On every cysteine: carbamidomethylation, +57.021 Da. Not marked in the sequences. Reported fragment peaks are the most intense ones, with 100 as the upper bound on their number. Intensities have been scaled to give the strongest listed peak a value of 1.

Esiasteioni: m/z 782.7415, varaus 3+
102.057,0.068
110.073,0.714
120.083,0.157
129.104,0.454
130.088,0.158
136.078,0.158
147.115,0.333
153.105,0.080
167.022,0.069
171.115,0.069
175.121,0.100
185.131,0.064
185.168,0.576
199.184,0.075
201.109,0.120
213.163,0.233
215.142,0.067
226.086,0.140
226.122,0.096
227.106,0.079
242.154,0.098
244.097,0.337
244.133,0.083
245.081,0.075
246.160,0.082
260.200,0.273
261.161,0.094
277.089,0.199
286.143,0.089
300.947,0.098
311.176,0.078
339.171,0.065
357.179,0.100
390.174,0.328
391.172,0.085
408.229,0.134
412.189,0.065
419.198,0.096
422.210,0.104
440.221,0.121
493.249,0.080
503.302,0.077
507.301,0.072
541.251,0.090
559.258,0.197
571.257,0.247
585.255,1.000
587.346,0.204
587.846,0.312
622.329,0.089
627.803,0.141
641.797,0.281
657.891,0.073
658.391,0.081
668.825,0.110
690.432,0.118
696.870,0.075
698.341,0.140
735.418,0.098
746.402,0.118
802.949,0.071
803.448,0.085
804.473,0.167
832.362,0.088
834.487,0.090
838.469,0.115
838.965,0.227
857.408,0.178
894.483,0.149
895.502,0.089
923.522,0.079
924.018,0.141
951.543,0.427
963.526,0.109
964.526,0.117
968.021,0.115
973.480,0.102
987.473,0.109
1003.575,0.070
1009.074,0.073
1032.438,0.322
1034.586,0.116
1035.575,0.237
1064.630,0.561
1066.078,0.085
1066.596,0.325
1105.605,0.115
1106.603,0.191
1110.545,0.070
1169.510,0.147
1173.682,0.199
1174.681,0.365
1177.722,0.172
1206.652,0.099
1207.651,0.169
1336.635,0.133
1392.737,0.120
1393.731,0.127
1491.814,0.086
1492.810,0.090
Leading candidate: [Gln->pyro-Glu]-QGDKFGTDAEHILFNGPYIIK
P(correct): 99%
Mods: cyclisation to pyroglutamate on the N-terminus; Matched intensity: 42%; Bonds covered: 13 of 20; Precursor neutral mass: 2345.203 Da
Ion assignments: 102.057: Imm-E, 110.073: Imm-H, 120.083: Imm-F, 129.104: y1-H2O, 130.088: y1-NH3, 136.078: Imm-Y, 147.115: y1, 260.200: y2, 412.189: b4, 541.251: b5-H2O, 559.258: b5, 585.255: b11²⁺, 641.797: b12²⁺, 657.891: y11²⁺, 658.391: y11²⁺ 13C, 690.432: y6, 698.341: b13²⁺, 804.473: y7, 832.362: b8, 857.408: b16²⁺, 894.483: y16²⁺, 951.543: y8, 968.021: y17²⁺, 987.473: b18²⁺, 1032.438: b10, 1064.630: y9, 1169.510: b11, 1177.722: y10
Probably mixed in: ENLTAAEVIDVFNK, charge 2, m/z 781.92; its peaks: 244.097: b2, 261.161: y2, 408.229: y3, 507.301: y4, 622.329: y5, 735.418: y6, 834.487: y7, 963.526: y8, 1105.605: y10, 1206.652: y11

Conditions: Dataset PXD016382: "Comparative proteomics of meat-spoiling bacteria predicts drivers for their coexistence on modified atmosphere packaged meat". Sample details: material: bacterial cells; medium: meat simulation medium; time: exponential growth phase. The proteins underwent trypsin digestion. Tandem mass spectra were obtained on Q Exactive HF-X by means of HCD fragmentation.